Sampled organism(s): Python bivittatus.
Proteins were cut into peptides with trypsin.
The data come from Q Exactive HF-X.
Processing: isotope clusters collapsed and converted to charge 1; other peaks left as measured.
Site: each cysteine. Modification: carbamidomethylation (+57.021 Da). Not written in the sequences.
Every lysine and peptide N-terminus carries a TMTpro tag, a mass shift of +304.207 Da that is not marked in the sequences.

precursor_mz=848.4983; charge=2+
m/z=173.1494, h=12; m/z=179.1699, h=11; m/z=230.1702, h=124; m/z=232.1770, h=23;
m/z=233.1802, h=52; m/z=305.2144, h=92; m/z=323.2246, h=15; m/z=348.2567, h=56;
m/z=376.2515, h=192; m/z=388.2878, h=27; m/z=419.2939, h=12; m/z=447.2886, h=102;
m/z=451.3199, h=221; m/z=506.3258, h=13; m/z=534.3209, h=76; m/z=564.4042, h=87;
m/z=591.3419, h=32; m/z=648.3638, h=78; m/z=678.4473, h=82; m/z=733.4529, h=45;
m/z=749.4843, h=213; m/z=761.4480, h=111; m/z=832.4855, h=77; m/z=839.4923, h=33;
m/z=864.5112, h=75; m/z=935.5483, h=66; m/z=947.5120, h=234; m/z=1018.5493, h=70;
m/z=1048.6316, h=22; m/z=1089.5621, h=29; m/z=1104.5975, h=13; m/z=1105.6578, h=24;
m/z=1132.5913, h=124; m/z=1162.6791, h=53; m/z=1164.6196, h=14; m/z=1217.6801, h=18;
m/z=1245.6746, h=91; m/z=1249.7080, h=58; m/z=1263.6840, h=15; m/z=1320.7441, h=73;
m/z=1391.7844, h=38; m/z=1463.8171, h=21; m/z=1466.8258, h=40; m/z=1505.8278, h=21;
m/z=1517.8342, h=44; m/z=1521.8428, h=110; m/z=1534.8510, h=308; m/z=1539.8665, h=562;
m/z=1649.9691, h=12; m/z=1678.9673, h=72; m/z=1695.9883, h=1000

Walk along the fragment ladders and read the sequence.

Neutral mass 1694.982 Da (precursor m/z 848.4983, 2+).

From a start of water plus a proton (19.018), the y ions read from the C-terminal end:
y1 451.3199: +432.3021 = K(+304.21)
y2 564.4042: +113.0843 = L/I
y3 678.4473: +114.0431 = N
y4 749.4843: +71.0370 = A
y5 864.5112: +115.0269 = D
y6 935.5483: +71.0371 = A
y7 1048.6316: +113.0833 = L/I
y8 1105.6578: +57.0262 = G
y9 1162.6791: +57.0213 = G
y10 1249.7080: +87.0289 = S
y11 1320.7441: +71.0361 = A
From the final y ion to the whole peptide (MH+): 375.25 = A with the terminal +304.21

b ladder, read from the N-terminal end, beginning with a proton (1.007):
b1 376.2515: +375.2442 = A with the terminal +304.21
b2 447.2886: +71.0371 = A
b3 534.3209: +87.0323 = S
b4 591.3419: +57.0210 = G
b5 648.3638: +57.0219 = G
b6 761.4480: +113.0842 = L/I
b7 832.4855: +71.0375 = A
b8 947.5120: +115.0265 = D
b9 1018.5493: +71.0373 = A
b10 1132.5913: +114.0420 = N
b11 1245.6746: +113.0833 = L/I
Gap between the last b ion and the whole peptide (MH+, less water): 432.30 = K(+304.21)

It matches AASGGLADANLK, which is 1694.981 Da by calculation. Caveat: nothing in these steps tells L from I.

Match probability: 99%
Marked peaks: 305.2144: whole tag; 348.2567: a1; 376.2515: b1; 419.2939: a2; 447.2886: b2; 451.3199: y1; 506.3258: a3; 534.3209: b3; 564.4042: y2; 591.3419: b4; 648.3638: b5; 678.4473: y3; 733.4529: a6; 749.4843: y4; 761.4480: b6; 832.4855: b7; 839.4923: precursor-H2O++; 864.5112: y5; 935.5483: y6; 947.5120: b8; 1018.5493: b9; 1048.6316: y7; 1104.5975: a10; 1105.6578: y8; 1132.5913: b10; 1162.6791: y9; 1217.6801: a11; 1245.6746: b11; 1249.7080: y10; 1320.7441: y11; 1695.9883: precursor